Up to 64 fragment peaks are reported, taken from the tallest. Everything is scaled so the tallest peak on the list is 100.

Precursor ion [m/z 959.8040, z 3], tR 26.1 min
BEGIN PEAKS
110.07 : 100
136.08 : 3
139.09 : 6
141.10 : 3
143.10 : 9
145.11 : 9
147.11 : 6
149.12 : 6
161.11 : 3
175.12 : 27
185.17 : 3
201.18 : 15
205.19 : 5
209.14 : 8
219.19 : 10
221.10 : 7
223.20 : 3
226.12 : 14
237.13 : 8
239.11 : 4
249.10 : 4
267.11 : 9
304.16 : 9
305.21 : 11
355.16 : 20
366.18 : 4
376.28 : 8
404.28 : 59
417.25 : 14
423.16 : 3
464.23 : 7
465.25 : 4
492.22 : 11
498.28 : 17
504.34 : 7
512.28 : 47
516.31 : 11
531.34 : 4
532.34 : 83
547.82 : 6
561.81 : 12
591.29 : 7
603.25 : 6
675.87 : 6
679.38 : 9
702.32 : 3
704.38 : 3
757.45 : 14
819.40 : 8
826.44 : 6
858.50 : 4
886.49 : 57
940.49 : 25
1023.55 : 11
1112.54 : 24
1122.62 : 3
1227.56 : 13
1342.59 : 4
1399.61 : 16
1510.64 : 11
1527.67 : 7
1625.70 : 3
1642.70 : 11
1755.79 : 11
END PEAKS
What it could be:
* (itraq8)-VQPQEHVIDQGDDGDNFYVIER 0.99
Theoretical neutral mass: 2876.3884 Da
Precursor mass error: +0.6 ppm
Share of listed intensity explained: 83%
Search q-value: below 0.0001
Peak identities: 175.12 y(1) +R | 304.16 y(2) +E | 417.25 y(3) +I | 516.31 y(4) +V | 679.38 y(5) +Y | 826.44 y(6) +F | 940.49 y(7) +N | 1112.54 y(9) +GD | 1227.56 y(10) +D | 1342.59 y(11) +D | 1399.61 y(12) +G | 1527.67 y(13) +Q | 1642.70 y(14) +D | 1755.79 y(15) +I | 404.28 b(1) +(itraq8)-V | 532.34 b(2) +Q | 757.45 b(4) +PQ | 886.49 b(5) +E | 1023.55 b(6) +H | 512.28 b(6) 2+ | 1122.62 b(7) +V | 561.81 b(7) 2+ | 675.87 b(9) 2+ +ID | 1510.64 y(13)-NH3 | 376.28 a(1) | 504.34 a(2) | 858.50 a(5) | 209.14 HV-CO internal | 226.12 QP internal | 237.13 HV internal | 239.11 EH-CO internal | 249.10 EH-H2O internal | 267.11 EH internal | 355.16 PQE internal | 366.18 EHV internal | 492.22 PQEH internal | 591.29 PQEHV internal | 704.38 PQEHVI internal | 110.07 imm(H) | 136.08 imm(Y) | 305.21 intact tag

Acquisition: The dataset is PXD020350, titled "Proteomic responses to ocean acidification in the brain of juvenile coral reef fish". The sample under study is from Acanthochromis polyacanthus. Sample conditions: material: whole brain; time: juvenile, 5 weeks old; extract: protein, tryptic peptides, SCX fractionated; mixed channels: control and elevated CO2 (short-term, long-term, inter-generational) for sensitive and tolerant parental phenotypes. Protease used: trypsin. The experiment used Q Exactive HF as its mass spectrometer.